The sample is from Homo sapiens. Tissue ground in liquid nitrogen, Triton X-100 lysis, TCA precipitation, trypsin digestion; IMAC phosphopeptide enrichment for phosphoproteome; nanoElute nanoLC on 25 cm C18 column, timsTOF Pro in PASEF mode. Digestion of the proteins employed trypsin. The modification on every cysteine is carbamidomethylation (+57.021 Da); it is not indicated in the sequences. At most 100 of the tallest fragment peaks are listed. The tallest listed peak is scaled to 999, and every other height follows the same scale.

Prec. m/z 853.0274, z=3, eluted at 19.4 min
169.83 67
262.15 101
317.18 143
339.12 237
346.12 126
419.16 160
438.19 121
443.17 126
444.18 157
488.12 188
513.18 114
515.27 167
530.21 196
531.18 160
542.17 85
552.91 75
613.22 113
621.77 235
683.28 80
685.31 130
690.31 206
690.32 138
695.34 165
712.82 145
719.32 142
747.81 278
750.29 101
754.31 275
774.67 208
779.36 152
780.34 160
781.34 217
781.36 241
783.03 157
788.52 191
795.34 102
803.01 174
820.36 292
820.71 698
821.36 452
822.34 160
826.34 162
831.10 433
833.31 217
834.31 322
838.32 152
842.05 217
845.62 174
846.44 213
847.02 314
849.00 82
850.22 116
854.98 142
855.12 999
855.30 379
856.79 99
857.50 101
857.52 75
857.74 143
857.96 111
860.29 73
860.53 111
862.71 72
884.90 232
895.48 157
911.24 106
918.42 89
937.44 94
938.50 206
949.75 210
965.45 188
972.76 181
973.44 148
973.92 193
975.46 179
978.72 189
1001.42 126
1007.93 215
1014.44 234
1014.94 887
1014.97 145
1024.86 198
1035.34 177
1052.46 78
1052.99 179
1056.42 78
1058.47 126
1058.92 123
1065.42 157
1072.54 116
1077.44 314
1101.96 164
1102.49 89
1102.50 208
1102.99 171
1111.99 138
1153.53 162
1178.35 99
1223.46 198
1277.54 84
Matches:
#1 SMHSSPASSNYQQTTISHS(+79.97)PSSR: 25%
Precursor neutral mass: 2556.060 Da
Peak annotations: [(262.15, "y2"), (613.22, "y5"), (750.29, "y6"), (419.16, "y7^2"), (1014.44, "y18^2"), (780.34, "y21^3"), (443.17, "b4"), (530.21, "b5"), (1277.54, "b12"), (1056.42, "b19^2"), (515.27, "y5-98"), (965.45, "y18-98^2"), (1052.46, "y20-98^2"), (795.34, "b15-18^2"), (820.36, "precursor-98^3"), (847.02, "precursor-18^3")]